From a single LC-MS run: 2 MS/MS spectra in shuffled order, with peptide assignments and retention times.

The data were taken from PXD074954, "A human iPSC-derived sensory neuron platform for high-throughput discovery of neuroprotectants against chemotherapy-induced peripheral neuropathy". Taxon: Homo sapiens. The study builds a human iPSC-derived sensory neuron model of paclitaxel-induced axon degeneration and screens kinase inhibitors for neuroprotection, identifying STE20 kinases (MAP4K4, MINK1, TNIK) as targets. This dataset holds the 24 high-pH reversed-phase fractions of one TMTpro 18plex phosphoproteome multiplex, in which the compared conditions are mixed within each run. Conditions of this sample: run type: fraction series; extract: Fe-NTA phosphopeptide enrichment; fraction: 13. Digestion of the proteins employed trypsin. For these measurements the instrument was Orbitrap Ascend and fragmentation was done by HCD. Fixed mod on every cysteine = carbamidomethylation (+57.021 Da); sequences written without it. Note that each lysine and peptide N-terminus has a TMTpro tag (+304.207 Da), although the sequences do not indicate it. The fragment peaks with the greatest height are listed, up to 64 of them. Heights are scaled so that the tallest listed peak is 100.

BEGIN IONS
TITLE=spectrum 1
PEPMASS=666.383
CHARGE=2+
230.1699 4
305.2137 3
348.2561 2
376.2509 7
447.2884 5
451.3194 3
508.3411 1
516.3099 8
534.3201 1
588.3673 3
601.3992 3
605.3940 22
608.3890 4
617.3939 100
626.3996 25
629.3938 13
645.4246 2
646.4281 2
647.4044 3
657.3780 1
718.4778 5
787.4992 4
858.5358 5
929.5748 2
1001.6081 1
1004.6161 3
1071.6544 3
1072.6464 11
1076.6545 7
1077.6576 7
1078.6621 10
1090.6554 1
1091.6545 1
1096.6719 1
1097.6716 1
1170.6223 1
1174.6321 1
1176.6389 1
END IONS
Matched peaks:
p-98^2: 617.3939
y3: 605.3940
b4-98: 629.3938
b3-98: 516.3099
b1: 376.2509
y6-98: 858.5358
y4: 718.4778
b2: 447.2884
y5-98: 787.4992
y1: 451.3194
intact tag: 305.2137
y3-17: 588.3673
a1: 348.2561
p-18^2: 657.3780
y2: 508.3411
Match: AAS(ph)LPGK
Match confidence: 99%
RT (min): 41.1

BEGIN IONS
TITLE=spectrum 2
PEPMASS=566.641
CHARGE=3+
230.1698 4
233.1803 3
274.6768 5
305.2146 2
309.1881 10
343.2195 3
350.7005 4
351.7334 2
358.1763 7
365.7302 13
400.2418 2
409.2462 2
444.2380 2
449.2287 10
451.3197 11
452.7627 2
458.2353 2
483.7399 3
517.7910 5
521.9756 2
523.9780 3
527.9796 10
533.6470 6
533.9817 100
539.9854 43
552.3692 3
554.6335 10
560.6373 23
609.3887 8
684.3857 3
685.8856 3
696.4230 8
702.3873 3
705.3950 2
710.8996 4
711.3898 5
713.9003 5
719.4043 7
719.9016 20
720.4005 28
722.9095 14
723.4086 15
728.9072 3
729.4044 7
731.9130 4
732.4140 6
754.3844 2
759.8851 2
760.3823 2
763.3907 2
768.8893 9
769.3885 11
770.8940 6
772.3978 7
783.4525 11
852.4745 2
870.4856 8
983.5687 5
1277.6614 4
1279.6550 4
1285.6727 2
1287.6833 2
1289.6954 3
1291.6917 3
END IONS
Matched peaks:
p-98^3: 533.9817
p-18^3: 560.6373
b4-98^2: 365.7302
y1: 451.3197
y5: 783.4525
b5-18^2: 449.2287
b3-98^2: 309.1881
y4: 696.4230
y3: 609.3887
y6: 870.4856
b3^2: 358.1763
y7: 983.5687
b2^2: 274.6768
y2: 552.3692
intact tag: 305.2146
b5^2: 458.2353
y6-18: 852.4745
b6-98^2: 452.7627
b5-98^2: 409.2462
Match: SRS(ph)LSSSGTK
Match confidence: 85%
Lower-ranked matches: S(ph)RSLSSSGTK (10%)
RT (min): 30.6